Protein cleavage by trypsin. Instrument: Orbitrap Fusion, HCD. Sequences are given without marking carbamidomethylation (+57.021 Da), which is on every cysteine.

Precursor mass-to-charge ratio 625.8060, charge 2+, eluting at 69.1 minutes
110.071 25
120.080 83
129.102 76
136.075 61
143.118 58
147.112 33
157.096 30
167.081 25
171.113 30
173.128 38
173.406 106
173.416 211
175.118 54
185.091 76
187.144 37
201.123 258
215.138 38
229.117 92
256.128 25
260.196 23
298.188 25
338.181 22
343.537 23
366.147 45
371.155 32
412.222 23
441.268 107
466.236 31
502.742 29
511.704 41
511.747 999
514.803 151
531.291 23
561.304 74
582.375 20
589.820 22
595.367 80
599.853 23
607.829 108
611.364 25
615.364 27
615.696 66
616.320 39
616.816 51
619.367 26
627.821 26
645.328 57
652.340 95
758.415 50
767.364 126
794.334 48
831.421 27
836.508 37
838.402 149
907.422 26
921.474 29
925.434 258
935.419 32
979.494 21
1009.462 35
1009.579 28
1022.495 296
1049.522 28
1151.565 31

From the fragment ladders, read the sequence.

From precursor m/z 625.8060 and charge 2+, the neutral mass comes to 1249.597 Da.

y ladder, read from the C-terminal end, beginning with water plus a proton (19.018):
y1 175.118: +156.100 = R
y2 338.181: +163.063 = Y
y3 466.236: +128.055 = Q
y5 652.340: +186.104 = tentatively S + V, order unknown
y6 767.364: +115.024 = D
y7 838.402: +71.038 = A
y8 925.434: +87.032 = S
y9 1022.495: +97.061 = P
Last y ion to whole peptide (MH+): 228.11 = tentatively D + L/I, or E + V, or M + P, order unknown

Partial sequence: [gap 228.11]PSAD[gap 186.104]QYR.

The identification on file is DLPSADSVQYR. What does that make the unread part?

DL weighs 228.111, for the gap of 228.11.
SV weighs 186.100, for the gap of 186.104.
Its calculated mass is 1249.594 Da, and the precursor gives 1249.597.

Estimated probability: 0.99
Fragment assignments: immonium Y (136.075); int. PS-CO (157.096); int. PS-H2O (167.081); y1 (175.118); int. PS (185.091); a2 (201.123); b2 (229.117); int. PSA (256.128); y2 (338.181); int. PSAD (371.155); y3 (466.236); y9-H2O 2+ (502.742); y9 2+ (511.747); y5 (652.340); y6 (767.364); y7 (838.402); y8-H2O (907.422); y8 (925.434); y9 (1022.495)
Likely interfering peptide: VETYLNENLR (2+, m/z 625.82): y5 (645.328); y6 (758.415); y7 (921.474); y9 (1151.565)